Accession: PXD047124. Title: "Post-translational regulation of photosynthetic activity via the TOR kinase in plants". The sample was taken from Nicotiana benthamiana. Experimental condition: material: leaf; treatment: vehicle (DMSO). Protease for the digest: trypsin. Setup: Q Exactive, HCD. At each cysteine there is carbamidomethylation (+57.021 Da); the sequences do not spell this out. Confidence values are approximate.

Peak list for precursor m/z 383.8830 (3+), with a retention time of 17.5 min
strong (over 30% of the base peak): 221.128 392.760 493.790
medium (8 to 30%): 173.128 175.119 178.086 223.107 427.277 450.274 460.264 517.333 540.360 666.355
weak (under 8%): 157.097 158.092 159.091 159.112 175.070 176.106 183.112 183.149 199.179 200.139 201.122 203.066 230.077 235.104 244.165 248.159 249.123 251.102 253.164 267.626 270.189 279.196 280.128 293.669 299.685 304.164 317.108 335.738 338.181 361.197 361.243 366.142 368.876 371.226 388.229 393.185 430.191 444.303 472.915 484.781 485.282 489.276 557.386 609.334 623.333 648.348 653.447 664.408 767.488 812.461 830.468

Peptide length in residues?
Its length is 9 residues.

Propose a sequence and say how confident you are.
YSDNLILRR (near certain)

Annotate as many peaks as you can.
- y1-NH3+, 158.092
- internal-SD-CO, 175.070
- y1+, 175.119
- internal-SD, 203.066
- a2+, 223.107
- internal-DN, 230.077
- b2+, 251.102
- internal-LR, 270.189
- y4++, 279.196
- internal-SDN, 317.108
- y5++, 335.738
- y6++, 392.760
- y3-NH3+, 427.277
- internal-SDNL, 430.191
- y3+, 444.303
- y7++, 450.274
- y8-H2O++, 484.781
- y8-H2O++ isotope, 485.282
- y8++, 493.790
- y4-NH3+, 540.360
- y4+, 557.386
- y5-NH3+, 653.447
- y6-NH3+, 767.488

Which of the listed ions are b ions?
b2.

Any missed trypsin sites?
Count: 1. Location: after R8.

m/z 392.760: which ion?
The ion at m/z 392.760 is y6++, corresponding to the last 6 residues (NLILRR), charge 2+.

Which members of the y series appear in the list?
y1, y3, y4, y5, y6, y7 and y8.